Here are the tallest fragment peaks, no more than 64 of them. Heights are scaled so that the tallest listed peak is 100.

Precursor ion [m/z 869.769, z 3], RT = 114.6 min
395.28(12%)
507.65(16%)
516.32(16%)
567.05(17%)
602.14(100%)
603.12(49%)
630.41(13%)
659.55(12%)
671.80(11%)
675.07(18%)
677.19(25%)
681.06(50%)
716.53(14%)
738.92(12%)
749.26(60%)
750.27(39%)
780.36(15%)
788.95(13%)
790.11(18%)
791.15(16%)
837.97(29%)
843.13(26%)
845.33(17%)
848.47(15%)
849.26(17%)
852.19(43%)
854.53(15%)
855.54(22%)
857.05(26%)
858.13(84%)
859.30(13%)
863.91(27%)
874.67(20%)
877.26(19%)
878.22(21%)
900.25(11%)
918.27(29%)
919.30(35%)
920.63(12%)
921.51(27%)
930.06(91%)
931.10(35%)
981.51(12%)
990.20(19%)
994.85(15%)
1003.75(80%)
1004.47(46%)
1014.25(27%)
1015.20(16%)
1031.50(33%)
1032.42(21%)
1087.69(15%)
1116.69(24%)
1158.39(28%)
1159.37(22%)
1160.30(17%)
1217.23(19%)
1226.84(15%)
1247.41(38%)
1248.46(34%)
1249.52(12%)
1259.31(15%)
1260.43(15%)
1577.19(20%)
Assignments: 602.14 [y5], 749.26 [y6 +F], 877.26 [y7 +Q], 1014.25 [y8 +H], 507.65 [y8(2+)], 1158.39 [y10 +GS], 1259.31 [y11 +T], 630.41 [y11(2+)], 681.06 [y12(2+) +T], 788.95 [y14(2+) +TD], 845.33 [y15(2+) +I], 677.19 [b4], 918.27 [b6 +LQ], 1031.50 [b7 +I], 516.32 [b7(2+)], 1247.41 [b9 +TD], 930.06 [b15(2+)], 1003.75 [b16(2+) +F], 1217.23 [b20(2+)], 900.25 [b6-H2O or y16-H2O(2+)], 994.85 [b16-NH3(2+) or b16-H2O(2+)], 863.91 [p-H2O(3+)], 603.12 [y5 isotope], 1015.20 [y8 isotope], 1032.42 [b7 isotope], 1159.37 [y10 isotope], 1248.46 [b9 isotope], 1260.43 [y11 isotope]
Interpretation: [TMT6plex]-SVC[Carbamidomethyl]TLQITDTTGSHQFPAMQR
Confidence: 99%
Mods: a TMT 6/10/11-plex tag on the N-terminus and carbamidomethylation on C3 | Intensity explained: 53% | Backbone bonds with an ion: 11 of 20 | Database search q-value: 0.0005 | Neutral mass: 2606.285 Da

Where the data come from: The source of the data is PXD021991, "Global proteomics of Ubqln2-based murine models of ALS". The study's record names Homo sapiens and Mus musculus. Sample conditions: material: hippocampus; tmt channels: Ubqln2 knockout and wild type littermates mixed; method: TMT10-plex SPS-MS3, Orbitrap Fusion; fraction: 8. Cleaved with trypsin. The fragments were produced by CID. Fragments were measured at unit resolution, so match them within 0.5 m/z.